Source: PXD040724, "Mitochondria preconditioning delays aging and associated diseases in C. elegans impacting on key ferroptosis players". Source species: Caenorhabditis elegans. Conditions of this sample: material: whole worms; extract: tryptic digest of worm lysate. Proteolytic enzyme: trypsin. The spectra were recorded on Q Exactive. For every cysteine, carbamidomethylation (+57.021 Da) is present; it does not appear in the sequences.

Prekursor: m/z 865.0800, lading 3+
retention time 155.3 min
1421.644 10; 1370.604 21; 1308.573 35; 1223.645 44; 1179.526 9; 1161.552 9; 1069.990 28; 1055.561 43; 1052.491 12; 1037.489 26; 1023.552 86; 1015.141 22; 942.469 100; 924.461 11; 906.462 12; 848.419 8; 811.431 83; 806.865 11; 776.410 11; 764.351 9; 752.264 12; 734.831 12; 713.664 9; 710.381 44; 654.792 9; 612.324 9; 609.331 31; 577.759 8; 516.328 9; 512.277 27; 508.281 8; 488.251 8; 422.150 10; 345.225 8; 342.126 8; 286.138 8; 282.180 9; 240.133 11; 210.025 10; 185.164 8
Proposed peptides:
- STGFLICNFQSDPALMTTTYAVR [0.90]
Backbone bonds with an ion: 8 of 22 | Protein match: Fatty acid synthase (fasn-1, P91871) | Location: 1459-1481 | Species: Caenorhabditis elegans | Precursor neutral mass: 2592.218 Da | Residues the ladder does not order: S1-D12, P13-A14, A21-R23
Fragment assignments: {"282.180": "int(PAL)", "345.225": "y3+", "422.150": "int(CNF)", "488.251": "b5-H2O+", "508.281": "y4+", "609.331": "y5+", "612.324": "y11++", "710.381": "y6+", "811.431": "y7+", "924.461": "y8-H2O+", "942.469": "y8+", "1055.561": "y9+", "1223.645": "y11+", "1370.604": "b12+"}